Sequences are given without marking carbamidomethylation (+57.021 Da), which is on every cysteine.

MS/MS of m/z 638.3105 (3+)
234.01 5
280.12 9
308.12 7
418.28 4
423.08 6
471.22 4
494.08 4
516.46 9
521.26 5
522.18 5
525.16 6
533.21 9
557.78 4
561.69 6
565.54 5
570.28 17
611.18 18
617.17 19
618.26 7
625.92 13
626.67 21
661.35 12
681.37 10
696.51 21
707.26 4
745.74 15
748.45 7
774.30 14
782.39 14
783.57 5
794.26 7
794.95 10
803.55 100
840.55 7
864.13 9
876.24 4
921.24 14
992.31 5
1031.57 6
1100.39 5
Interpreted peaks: 234.01 is y2 +SK; 418.28 is y4 +AI; 533.21 is y5 +D; 661.35 is y6 +Q; 774.30 is y7 +L; 921.24 is y8 +M[Oxidation]; 525.16 is y9++ +Q; 696.51 is y12++ +KDV; 745.74 is y13++ +V; 803.55 is y14++ +D; 308.12 is b2 +CF; 423.08 is b3 +D; 522.18 is b4 +V; 864.13 is b7 +KDV; 992.31 is b8 +Q; 570.28 is b9++ +M[Oxidation]; 626.67 is b10++ +L; 748.45 is b12++ +QD; 840.55 is b14++ +AI; 280.12 is a2; 494.08 is a4
Suggested sequence: CFDVKDVQM[Oxidation]LQDAISK
Assignment confidence: 0.99
Lower-ranked matches: -
Modified residues: oxidation on M9; Precursor error: +1.4 ppm; Taxon: Homo sapiens; Order taken from the database: C1-F2, K5-V7, A13-I14, S15-K16

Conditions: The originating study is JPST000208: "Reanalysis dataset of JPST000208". This sample is of Homo sapiens origin. SILAC-labelled cell lysates (SW480 light, SW620 heavy) mixed, digested, separated by strong cation exchange fractionation followed by reversed-phase nanoLC-MS/MS with CID on an LTQ Orbitrap Velos. Digestion: trypsin. The experiment used LTQ Orbitrap Velos as its mass spectrometer. The fragment scans are low resolution (about ±0.5 m/z).